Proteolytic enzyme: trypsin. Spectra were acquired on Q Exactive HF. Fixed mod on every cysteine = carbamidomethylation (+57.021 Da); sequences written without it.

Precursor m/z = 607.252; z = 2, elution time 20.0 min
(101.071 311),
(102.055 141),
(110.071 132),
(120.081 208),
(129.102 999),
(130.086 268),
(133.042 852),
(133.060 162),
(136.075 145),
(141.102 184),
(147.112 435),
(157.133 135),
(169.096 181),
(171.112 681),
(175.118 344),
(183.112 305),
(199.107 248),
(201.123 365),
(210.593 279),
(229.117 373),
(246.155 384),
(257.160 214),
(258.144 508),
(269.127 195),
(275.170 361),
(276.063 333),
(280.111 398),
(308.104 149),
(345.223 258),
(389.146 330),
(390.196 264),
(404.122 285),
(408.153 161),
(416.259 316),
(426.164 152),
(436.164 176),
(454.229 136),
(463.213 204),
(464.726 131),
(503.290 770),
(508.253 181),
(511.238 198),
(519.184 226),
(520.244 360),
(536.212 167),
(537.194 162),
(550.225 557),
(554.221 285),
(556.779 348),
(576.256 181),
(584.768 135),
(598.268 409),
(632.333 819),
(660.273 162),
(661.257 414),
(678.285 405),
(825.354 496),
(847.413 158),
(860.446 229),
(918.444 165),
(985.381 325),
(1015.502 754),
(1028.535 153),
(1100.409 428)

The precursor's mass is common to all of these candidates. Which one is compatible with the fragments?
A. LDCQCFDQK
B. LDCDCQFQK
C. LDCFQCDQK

C fits best. Matched b and y ion counts: 8 for A, 7 for B and 11 for C.

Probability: 99%
Peak assignments:
- 101.071: Q immonium
- 120.081: F immonium
- 129.102: y1-H2O
- 130.086: y1-NH3
- 133.042: C(cam) immonium
- 147.112: y1
- 201.123: a2
- 229.117: b2
- 257.160: y2-H2O
- 258.144: y2-NH3
- 275.170: y2
- 389.146: b3
- 390.196: y3
- 404.122: int(QCD)
- 436.164: int(CFQ)
- 536.212: b4
- 550.225: y4
- 660.273: y5-H2O
- 661.257: y5-NH3
- 678.285: y5
- 825.354: y6
- 985.381: y7
- 1100.409: y8